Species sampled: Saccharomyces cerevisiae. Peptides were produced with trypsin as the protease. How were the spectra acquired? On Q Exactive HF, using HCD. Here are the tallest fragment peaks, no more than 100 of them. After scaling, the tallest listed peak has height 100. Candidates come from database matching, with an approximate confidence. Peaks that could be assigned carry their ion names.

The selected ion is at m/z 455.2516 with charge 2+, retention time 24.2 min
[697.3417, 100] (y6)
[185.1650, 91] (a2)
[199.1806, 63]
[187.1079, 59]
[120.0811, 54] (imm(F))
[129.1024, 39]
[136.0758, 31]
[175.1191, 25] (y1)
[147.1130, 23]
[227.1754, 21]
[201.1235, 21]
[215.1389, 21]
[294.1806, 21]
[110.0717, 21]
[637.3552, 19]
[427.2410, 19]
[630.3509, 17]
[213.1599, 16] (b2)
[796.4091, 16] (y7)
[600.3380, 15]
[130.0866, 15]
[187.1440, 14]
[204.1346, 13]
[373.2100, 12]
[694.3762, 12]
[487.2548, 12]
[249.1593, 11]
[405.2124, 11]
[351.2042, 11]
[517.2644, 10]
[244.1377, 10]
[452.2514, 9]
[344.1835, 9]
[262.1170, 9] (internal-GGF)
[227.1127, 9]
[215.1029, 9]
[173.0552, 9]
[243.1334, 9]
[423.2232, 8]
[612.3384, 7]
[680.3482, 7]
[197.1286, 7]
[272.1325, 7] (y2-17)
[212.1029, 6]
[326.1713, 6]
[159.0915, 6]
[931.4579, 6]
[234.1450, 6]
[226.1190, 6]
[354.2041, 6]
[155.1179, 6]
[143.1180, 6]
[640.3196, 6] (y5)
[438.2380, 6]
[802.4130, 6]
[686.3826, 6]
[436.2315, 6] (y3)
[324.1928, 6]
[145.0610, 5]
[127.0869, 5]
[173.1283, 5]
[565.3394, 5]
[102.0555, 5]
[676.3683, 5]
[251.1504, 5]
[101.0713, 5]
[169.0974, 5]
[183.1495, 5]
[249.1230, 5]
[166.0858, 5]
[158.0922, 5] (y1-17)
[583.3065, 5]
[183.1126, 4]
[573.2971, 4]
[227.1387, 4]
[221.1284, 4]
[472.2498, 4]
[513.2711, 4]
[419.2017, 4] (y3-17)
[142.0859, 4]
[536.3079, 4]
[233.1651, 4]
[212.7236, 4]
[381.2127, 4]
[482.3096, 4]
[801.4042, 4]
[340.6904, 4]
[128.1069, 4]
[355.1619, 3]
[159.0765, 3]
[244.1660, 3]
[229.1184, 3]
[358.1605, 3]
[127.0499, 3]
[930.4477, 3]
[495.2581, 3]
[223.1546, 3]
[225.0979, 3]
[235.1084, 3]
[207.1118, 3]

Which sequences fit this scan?
LVGGFFNR
Conf.: near certain, 99%

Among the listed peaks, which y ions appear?
y1, y3, y5, y6 and y7.